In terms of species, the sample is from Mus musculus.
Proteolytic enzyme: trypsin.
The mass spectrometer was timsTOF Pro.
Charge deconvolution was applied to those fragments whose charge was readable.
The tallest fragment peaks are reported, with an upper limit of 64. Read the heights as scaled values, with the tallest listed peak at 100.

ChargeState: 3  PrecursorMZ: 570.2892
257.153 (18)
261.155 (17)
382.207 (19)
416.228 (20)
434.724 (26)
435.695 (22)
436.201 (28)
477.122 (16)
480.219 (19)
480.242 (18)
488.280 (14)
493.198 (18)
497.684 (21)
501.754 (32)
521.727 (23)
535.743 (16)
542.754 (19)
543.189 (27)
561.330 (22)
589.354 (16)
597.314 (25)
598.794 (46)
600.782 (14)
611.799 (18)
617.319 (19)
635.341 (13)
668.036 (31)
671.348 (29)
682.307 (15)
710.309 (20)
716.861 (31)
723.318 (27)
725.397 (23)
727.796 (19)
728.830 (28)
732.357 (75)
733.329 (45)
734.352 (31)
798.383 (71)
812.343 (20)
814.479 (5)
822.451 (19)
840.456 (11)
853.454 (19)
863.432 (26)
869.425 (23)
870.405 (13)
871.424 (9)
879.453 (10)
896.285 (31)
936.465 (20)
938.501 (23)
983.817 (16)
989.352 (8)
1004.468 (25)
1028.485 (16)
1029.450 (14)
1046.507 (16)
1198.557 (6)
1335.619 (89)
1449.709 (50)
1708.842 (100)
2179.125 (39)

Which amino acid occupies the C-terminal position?
It is arginine (R).

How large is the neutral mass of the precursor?
The neutral mass is 1707.846 Da, from (m/z − 1.00728) × 3.

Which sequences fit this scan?
LFLHESIHN[+0.9840]EVVDR, 99%

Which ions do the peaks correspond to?
261.155 b2
488.280 y4
617.319 y5
732.357 y6
798.383 y13++
822.451 b7-H2O
840.456 b7
869.425 y7
1198.557 y10
1335.619 y11
1708.842 precursor

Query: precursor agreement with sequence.
Compared with the calculated m/z (570.2933), the error amounts to -7.2 ppm.

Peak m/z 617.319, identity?
m/z 617.319 is y5: the last 5 residues (EVVDR), charge 1+.

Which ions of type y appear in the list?
y4, y5, y6, y7, y10, y11 and y13.

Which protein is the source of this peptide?
Alpha-aminoadipic semialdehyde dehydrogenase (Aldh7a1, Q9DBF1), residues 336 to 349.